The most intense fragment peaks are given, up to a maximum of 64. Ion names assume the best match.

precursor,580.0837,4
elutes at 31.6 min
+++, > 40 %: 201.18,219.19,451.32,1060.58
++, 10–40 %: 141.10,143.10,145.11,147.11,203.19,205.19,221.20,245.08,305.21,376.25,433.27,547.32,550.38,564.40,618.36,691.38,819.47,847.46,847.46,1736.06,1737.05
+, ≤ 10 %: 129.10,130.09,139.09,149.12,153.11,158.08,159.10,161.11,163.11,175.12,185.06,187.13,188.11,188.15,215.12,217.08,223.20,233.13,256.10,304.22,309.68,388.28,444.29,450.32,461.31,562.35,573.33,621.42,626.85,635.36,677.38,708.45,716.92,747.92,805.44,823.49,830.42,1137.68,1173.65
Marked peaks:
451.32: y1
547.32: b3
550.38: y2
376.25: b1
691.38: b8++
305.21: cleaved tag
433.27: b2
618.36: b4
708.45: y4
626.85: b7++
621.42: y3
1137.68: b6
805.44: b10++
823.49: y5
635.36: int SK[iTRAQ8plex]D
677.38: int K[iTRAQ8plex]DE
747.92: b9++
Leading candidate: [iTRAQ8plex]-AGNASK[iTRAQ8plex]DEIDSAVK[iTRAQ8plex] (prob. 0.99)
Calculated mass: 2316.3053 Da | Explained intensity: 36% | Bond coverage: 12 of 13 | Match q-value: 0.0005 | Protein match: Tryptophan--tRNA ligase, cytoplasmic (WARS1, P23381) | Species: Homo sapiens | Order not shown by the fragments: S5-K6

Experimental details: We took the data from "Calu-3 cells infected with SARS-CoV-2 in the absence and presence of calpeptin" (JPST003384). The sample under study is from Homo sapiens. Sample details: strain: Calu-3; material: cells. Peptides were generated by digestion with trypsin. MS/MS acquired on TripleTOF 5600.